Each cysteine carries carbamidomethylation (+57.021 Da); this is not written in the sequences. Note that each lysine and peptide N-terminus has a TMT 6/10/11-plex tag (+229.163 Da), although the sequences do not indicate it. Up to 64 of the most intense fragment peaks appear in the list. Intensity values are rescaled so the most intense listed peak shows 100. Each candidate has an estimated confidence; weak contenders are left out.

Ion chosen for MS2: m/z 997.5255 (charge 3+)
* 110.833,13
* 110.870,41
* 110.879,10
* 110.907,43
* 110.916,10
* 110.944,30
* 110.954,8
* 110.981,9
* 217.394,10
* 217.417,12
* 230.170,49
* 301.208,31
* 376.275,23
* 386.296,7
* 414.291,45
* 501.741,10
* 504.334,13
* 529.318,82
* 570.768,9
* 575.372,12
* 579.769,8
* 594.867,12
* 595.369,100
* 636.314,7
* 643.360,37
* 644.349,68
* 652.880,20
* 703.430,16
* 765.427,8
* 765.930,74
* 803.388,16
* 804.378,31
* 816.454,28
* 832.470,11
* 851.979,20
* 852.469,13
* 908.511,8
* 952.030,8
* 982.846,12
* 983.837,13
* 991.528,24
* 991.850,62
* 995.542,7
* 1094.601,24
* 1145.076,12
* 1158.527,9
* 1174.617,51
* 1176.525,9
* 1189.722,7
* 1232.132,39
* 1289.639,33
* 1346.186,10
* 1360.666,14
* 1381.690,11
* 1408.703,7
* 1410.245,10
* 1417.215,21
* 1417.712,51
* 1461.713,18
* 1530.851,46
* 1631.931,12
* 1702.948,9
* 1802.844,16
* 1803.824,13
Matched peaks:
y1+ +K 376.275
y2+ +Q 504.334
y3+ +A 575.372
y4+ +Q 703.430
y5+ +E 832.470
y6+ +K 1189.722
y6++ 595.369
y7++ +D 652.880
y9+ +PE 1530.851
y9++ 765.930
y10++ +T 816.454
y11+ +A 1702.948
y11++ 851.979
y12++ +L 908.511
y13++ +S 952.030
y14++ +S 995.542
y16++ +PT 1094.601
y17++ +C 1174.617
y18++ +D 1232.132
b1+ +A 301.208
b2+ +I 414.291
b4+ +ND 643.360
b5+ +C 803.388
b9-NH3+ 1158.527
a2+ 386.296
p-H2O+++ 991.528
p-NH3+++ 991.850
cleaved tag 230.170
Peptide: AINDCPTSSLATPEDKEQAQK
Match confidence: fairly confident, 90%
Other candidates: none in contention
PTMs: only the fixed ones
Elemental formula: C118[13C]12H215N30[15N]3O44S
Calculated monoisotopic mass: 2989.5635 Da
Share of listed intensity explained: 54%
Cleavages seen: 18 of 20
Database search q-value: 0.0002
Measured neutral mass: 2989.555 Da
Order not shown by the fragments: P6-T7, P13-E14

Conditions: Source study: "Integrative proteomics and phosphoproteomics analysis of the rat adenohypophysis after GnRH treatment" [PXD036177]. The sample was prepared from Rattus norvegicus. Conditions of this sample: material: adenohypophysis; multiplexed conditions: negative control and GnRH (gonadorelin) treated. The digest was prepared with trypsin. Setup: Q Exactive HF, HCD.